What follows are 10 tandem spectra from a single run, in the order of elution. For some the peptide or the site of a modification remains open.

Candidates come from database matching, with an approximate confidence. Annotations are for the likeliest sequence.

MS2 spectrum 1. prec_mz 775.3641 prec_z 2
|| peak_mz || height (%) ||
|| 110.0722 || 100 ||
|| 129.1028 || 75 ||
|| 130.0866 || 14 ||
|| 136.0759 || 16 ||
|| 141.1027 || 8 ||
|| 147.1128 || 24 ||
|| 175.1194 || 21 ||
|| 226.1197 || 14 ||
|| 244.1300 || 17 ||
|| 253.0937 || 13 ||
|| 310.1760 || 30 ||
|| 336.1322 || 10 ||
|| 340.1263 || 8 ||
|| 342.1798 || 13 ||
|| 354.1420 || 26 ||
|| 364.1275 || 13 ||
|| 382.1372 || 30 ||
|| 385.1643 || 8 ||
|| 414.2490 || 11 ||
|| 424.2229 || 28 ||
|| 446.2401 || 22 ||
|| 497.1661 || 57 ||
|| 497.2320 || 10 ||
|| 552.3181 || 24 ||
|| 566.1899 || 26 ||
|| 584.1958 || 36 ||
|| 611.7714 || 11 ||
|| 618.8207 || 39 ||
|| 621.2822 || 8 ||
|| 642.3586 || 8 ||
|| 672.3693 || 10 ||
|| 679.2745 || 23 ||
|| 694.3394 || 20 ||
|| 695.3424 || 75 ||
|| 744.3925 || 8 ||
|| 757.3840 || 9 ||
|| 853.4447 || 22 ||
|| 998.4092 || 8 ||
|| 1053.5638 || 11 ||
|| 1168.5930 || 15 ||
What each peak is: y1 = 147.1128 | y2 = 310.1760 | y3 = 424.2229 | y4 = 552.3181 | y7 = 853.4447 | y9 = 1053.5638 | y10 = 1168.5930 | b3 = 382.1372 | b4 = 497.1661 | b5 = 584.1958 | b9 = 998.4092 | y1-18 = 129.1028 | y1-17 = 130.0866 | b3-18 = 364.1275 | b5-18 = 566.1899 | b6-18 = 679.2745 | b11-18(2+) = 611.7714 | a3 = 354.1420 | internal DK = 244.1300 | internal HD = 253.0937 | internal SHD = 340.1263 | H immonium = 110.0722 | Y immonium = 136.0759
Shortlist:
1) (fo)-ESHDSISVDKNYK (80%)
2) ES(fo)HDSISVDKNYK (5%)
Positional isomers that this scan does not fully resolve.
Source protein: Small soluble cyt c (naxL, Q1Q7P4)

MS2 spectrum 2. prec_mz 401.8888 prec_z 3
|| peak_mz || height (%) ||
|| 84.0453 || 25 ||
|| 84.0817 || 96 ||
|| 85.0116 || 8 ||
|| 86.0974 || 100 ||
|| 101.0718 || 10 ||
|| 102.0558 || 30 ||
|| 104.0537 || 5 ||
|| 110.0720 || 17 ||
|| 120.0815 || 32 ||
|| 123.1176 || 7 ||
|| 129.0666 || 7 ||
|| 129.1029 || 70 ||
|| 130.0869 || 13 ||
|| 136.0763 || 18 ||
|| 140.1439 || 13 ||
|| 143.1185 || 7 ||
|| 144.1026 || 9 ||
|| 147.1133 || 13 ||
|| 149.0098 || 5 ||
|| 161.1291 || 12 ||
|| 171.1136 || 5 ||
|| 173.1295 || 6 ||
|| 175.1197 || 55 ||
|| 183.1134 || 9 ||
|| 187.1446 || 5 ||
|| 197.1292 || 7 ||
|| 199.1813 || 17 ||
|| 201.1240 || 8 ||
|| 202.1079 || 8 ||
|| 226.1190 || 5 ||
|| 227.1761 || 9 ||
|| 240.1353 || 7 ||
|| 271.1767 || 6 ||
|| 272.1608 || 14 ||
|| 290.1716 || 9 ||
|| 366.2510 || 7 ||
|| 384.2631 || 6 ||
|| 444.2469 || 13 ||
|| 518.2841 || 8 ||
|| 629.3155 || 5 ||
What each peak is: y1 = 147.1133 | y2 = 290.1716 | y4 = 518.2841 | b4 = 444.2469 | y1-18 = 129.1029 | y1-17 = 130.0869 | y2-18 = 272.1608 | y5-18 = 629.3155 | E-18 immonium = 84.0453 | K-17 immonium = 84.0817 | L/I immonium = 86.0974 | E immonium = 102.0558
Shortlist:
1) KISDIEVEE(me)K (35%)

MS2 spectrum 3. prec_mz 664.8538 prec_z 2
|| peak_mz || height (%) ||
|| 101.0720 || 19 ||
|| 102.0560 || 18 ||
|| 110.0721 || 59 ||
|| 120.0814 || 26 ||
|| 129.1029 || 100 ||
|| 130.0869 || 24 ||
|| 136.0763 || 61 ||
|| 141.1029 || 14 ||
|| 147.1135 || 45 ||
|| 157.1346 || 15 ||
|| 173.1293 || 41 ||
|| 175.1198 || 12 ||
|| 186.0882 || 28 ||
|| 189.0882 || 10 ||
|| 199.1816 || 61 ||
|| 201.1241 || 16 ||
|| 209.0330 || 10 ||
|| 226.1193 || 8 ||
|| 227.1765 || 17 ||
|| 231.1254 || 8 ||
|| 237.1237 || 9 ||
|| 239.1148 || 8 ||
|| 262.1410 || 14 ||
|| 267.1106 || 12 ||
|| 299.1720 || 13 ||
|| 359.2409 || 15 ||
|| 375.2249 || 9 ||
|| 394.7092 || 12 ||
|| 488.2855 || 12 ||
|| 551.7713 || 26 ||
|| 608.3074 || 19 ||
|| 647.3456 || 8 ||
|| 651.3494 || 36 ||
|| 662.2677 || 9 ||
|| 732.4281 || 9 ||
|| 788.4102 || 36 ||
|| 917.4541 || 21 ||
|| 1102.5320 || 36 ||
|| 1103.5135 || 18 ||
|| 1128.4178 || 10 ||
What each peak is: y1 = 175.1198 | y4 = 488.2855 | y5 = 651.3494 | y6 = 788.4102 | y6(2+) = 394.7092 | y7 = 917.4541 | y9 = 1102.5320 | y9(2+) = 551.7713 | y10(2+) = 608.3074 | b2 = 227.1765 | a2 = 199.1816 | internal GQ = 186.0882 | internal EH-28 = 239.1148 | internal EH = 267.1106 | internal LGQ = 299.1720 | Q immonium = 101.0720 | E immonium = 102.0560 | H immonium = 110.0721 | Y immonium = 136.0763
Shortlist:
1) ILGQEHYE(me)VAR (60%)
2) ILGQEHYEVAR(me) (15%)
Positional isomers that this scan does not fully resolve.

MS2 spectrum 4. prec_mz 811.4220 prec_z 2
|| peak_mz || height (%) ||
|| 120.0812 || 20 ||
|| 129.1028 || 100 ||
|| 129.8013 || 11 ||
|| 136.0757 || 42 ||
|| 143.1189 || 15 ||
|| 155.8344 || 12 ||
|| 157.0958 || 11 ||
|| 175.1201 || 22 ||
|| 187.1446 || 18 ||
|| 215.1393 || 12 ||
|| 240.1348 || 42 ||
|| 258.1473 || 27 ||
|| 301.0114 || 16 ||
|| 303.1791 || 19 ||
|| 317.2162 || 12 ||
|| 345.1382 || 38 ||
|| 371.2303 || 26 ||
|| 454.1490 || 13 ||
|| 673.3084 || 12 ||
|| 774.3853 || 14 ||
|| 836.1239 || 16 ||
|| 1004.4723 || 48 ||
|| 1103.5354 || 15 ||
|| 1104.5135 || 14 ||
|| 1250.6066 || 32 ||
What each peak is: y1 = 175.1201 | y2 = 303.1791 | y6 = 774.3853 | y8 = 1004.4723 | y9 = 1103.5354 | y10 = 1250.6066 | b2 = 258.1473 | b3 = 371.2303 | b2-18 = 240.1348 | F immonium = 120.0812
Shortlist:
1) EKIFVTENEVEQR as its M+1 isotope (99%)
Share of listed intensity explained: 44%
Bonds covered: 7 of 12
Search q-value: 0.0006
Source protein: Trigger factor (tig, Q1PW16)

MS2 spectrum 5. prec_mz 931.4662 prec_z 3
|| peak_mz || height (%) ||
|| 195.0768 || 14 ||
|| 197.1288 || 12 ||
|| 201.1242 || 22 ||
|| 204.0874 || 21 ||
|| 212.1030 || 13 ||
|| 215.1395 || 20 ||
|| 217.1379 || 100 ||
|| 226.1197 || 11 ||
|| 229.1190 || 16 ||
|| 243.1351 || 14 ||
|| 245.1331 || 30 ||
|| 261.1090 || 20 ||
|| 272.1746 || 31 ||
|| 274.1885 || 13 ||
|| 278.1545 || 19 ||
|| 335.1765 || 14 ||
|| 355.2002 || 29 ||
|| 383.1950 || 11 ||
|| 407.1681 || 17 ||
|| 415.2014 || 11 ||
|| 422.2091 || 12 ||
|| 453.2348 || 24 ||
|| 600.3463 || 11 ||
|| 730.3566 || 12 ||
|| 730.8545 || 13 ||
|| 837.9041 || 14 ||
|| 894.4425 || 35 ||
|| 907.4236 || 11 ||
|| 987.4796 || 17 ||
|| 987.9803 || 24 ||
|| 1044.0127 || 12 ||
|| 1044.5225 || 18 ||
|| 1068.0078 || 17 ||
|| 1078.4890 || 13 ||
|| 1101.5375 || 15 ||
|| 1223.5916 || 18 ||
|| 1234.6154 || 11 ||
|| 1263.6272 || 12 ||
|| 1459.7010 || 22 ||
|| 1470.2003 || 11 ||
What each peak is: y2 = 278.1545 | y3 = 335.1765 | y4 = 422.2091 | y11 = 1078.4890 | y14 = 1459.7010 | y14(2+) = 730.3566 | y16(2+) = 837.9041 | y17(2+) = 894.4425 | y18(2+) = 987.4796 | y20(2+) = 1101.5375 | b2 = 245.1331 | b4-18 = 415.2014 | a2 = 217.1379 | internal LT-18 = 197.1288 | internal DL-28 = 201.1242 | internal PN = 212.1030 | internal LT = 215.1395 | internal PQ = 226.1197 | internal DL = 229.1190 | y14(2+) iso1 = 730.8545 | y18(2+) iso1 = 987.9803
Shortlist:
1) MLTSGVDLWLNTPQRPNEASGTSGMK as its M+2 isotope (90%)
Share of listed intensity explained: 58%
Bonds covered: 10 of 25
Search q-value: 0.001

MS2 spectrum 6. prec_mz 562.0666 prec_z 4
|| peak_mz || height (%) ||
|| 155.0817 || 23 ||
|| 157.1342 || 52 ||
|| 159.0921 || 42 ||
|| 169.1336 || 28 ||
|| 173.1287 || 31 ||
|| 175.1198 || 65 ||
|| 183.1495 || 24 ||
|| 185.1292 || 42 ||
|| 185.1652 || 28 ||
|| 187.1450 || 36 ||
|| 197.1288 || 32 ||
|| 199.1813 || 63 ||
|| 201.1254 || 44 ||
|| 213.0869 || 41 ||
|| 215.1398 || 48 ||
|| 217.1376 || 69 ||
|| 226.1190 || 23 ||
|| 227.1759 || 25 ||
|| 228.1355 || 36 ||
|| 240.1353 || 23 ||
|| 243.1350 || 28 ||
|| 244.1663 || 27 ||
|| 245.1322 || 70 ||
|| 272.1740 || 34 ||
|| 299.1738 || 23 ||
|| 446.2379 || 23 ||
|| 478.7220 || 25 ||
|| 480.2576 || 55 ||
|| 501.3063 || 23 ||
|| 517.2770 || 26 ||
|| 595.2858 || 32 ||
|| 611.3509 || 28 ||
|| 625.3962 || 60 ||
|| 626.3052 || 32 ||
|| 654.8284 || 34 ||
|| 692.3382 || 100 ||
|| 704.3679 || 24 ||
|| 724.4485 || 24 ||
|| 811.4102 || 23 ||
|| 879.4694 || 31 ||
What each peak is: y7 = 879.4694 | y11(2+) = 626.3052 | y12(2+) = 654.8284 | y13(2+) = 704.3679 | b2 = 185.1292 | b4 = 299.1738 | b7 = 611.3509 | b8 = 724.4485 | a2 = 157.1342
Shortlist:
1) LAGGIAQILVGAATESEMKEKK as its M+1 isotope (90%)
Share of listed intensity explained: 19%
Bonds covered: 8 of 21
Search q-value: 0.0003

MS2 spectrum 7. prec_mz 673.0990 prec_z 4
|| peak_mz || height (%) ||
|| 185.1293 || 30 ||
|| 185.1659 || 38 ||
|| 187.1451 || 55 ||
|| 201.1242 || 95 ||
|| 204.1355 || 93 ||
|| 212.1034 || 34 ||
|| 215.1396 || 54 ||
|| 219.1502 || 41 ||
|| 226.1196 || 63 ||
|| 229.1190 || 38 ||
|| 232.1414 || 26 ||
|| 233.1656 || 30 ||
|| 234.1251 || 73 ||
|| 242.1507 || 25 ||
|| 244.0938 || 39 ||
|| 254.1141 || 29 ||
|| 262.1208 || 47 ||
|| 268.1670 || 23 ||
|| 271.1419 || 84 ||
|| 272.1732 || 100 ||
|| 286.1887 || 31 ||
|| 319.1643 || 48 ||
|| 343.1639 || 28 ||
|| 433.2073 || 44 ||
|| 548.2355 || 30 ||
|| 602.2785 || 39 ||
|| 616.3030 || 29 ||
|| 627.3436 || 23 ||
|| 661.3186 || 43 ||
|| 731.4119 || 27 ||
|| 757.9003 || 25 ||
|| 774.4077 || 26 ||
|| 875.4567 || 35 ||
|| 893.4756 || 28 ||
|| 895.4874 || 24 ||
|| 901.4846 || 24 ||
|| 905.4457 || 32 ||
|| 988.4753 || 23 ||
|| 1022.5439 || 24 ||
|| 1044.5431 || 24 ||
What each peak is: y2 = 204.1355 | y3 = 319.1643 | y4 = 433.2073 | y5 = 548.2355 | y6 = 661.3186 | y7 = 774.4077 | y8 = 905.4457 | b3 = 271.1419 | b3-17 = 254.1141 | internal AGP = 226.1196 | internal LDN = 343.1639
Shortlist:
1) NGVNFAGPAPRPLDHLQMILDNN(deam)GK (85%)
Share of listed intensity explained: 32%
Bonds covered: 8 of 24
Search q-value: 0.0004
Source protein: Similar to the Rieske Protein II of bc1 complex (qcrB, Q1Q5P2)

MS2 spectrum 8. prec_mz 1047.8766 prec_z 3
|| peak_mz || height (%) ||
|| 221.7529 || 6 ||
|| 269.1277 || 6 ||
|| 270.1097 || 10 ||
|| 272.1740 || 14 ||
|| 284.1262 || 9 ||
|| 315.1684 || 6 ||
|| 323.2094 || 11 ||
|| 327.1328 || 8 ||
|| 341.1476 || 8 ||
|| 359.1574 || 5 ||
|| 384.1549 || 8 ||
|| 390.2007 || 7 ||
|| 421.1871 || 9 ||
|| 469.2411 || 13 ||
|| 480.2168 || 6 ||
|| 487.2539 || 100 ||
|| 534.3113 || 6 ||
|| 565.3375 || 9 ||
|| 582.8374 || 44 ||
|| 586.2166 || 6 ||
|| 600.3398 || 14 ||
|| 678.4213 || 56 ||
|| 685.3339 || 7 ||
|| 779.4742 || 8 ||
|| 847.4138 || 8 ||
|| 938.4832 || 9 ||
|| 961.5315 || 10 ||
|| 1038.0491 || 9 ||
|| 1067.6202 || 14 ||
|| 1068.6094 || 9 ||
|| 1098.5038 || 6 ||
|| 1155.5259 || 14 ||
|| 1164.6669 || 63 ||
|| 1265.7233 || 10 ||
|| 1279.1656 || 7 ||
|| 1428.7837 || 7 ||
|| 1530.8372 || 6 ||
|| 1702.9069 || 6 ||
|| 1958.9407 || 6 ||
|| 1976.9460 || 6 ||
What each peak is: y4 = 390.2007 | y5 = 487.2539 | y6 = 600.3398 | y10 = 1067.6202 | y10(2+) = 534.3113 | y11 = 1164.6669 | y11(2+) = 582.8374 | y12 = 1265.7233 | y13 = 1428.7837 | b11 = 1155.5259 | y3-18 = 315.1684 | y5-18 = 469.2411 | b5-17 = 480.2168 | b17-18(2+) = 847.4138 | b19-17 = 1958.9407 | internal GPD = 270.1097 | internal PGE = 284.1262 | internal PPK = 323.2094 | internal PDN = 327.1328 | internal PGEG = 341.1476 | internal SGDV = 359.1574 | internal GPDN = 384.1549 | internal PPKEL = 565.3375 | internal PDNSGD = 586.2166 | internal PPKELL = 678.4213
Shortlist:
1) IGPDNSGDVYHLGLTATYTPPKELLPGEGK as its M+2 isotope (90%)
Share of listed intensity explained: 79%
Bonds covered: 8 of 29
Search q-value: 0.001
Source protein: Putative hydroxylamine oxidoreductase hao (hao, Q1Q7J1)

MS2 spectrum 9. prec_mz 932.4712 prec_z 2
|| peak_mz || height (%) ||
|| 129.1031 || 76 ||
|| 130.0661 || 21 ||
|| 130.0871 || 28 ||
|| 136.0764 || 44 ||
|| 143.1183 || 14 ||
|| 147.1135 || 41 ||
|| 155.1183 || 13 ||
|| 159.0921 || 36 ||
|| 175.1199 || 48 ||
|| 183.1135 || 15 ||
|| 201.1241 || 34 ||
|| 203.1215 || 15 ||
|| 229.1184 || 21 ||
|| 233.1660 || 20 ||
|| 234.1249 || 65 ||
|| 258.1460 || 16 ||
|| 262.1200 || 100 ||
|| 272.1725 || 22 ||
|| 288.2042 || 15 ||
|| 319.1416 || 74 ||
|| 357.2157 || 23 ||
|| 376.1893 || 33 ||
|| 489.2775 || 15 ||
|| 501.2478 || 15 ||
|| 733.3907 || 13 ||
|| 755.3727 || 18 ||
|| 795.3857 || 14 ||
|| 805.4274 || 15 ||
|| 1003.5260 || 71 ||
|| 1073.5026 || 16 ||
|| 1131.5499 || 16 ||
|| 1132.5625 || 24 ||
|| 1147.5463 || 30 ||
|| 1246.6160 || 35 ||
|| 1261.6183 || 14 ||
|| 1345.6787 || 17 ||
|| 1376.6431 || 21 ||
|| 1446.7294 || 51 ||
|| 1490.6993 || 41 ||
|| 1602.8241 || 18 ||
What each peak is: y1 = 147.1135 | y6 = 755.3727 | y9 = 1147.5463 | y10 = 1246.6160 | y11 = 1345.6787 | y12 = 1446.7294 | y14 = 1602.8241 | b2 = 262.1200 | b3 = 319.1416 | b13 = 1490.6993 | y1-18 = 129.1031 | y1-17 = 130.0871 | y3-17 = 357.2157 | b5-18 = 501.2478 | a2 = 234.1249 | internal VT-18 = 183.1135 | internal VT = 201.1241 | internal GVT = 258.1460 | Y immonium = 136.0764
Shortlist:
1) NFGVTVVTYQPFDQVK, carrying a sodium ion in place of a proton (+21.982 Da) at an undetermined site (90%)

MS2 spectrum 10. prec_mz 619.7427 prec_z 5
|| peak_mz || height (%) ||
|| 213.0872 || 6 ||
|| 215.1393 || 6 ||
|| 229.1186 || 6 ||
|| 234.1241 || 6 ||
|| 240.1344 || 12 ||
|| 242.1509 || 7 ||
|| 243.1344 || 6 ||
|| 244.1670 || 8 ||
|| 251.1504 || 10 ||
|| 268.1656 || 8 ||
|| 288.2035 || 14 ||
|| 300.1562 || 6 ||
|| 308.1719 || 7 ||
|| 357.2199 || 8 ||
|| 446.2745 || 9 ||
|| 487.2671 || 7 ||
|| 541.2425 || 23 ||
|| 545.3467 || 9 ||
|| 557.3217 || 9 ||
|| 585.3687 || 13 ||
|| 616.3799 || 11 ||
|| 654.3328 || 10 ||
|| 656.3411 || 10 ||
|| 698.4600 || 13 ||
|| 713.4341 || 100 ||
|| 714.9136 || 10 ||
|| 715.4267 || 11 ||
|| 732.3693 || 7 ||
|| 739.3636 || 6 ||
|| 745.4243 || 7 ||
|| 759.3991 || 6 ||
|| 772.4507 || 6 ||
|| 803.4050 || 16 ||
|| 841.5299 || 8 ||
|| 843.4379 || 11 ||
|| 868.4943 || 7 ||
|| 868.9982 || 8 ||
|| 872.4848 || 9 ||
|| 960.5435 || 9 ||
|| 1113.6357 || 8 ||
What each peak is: y4 = 446.2745 | y5 = 545.3467 | y6 = 616.3799 | y7 = 713.4341 | y7(2+) = 357.2199 | y8 = 841.5299 | y11 = 1113.6357 | y11(2+) = 557.3217 | y14(2+) = 714.9136 | y17(2+) = 868.4943 | y19(2+) = 960.5435 | b3 = 300.1562 | b6 = 656.3411 | b7 = 803.4050 | internal LT = 215.1393 | internal ID = 229.1186 | internal AIG = 242.1509 | internal LE = 243.1344 | internal HL = 251.1504 | internal PAV = 268.1656 | internal IGH = 308.1719 | y17(2+) iso1 = 868.9982
Shortlist:
1) AIDNKNFLEEAIGHLTTISGQKPAVTVAR as its M+1 isotope (90%)
Share of listed intensity explained: 61%
Bonds covered: 12 of 28
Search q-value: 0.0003
Source protein: Large ribosomal subunit protein uL5 (rplE, Q1Q145)

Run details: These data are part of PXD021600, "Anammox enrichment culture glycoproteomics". Species listed for the study: Candidatus Kuenenia stuttgartensis and Candidatus Brocadia sapporoensis. The study characterises the surface-layer protein glycosylation of anammox bacteria, mainly Ca. Kuenenia stuttgartiensis, using a new untargeted glycoproteomics approach that bins glycan masses from high-resolution shotgun proteomics data. Enrichment culture biomass and a gel-isolated putative surface-layer protein of Ca. Brocadia sapporoensis were analysed. Experimental condition: material: enrichment culture biomass. The proteins underwent trypsin digestion. These are HCD spectra acquired on Q Exactive.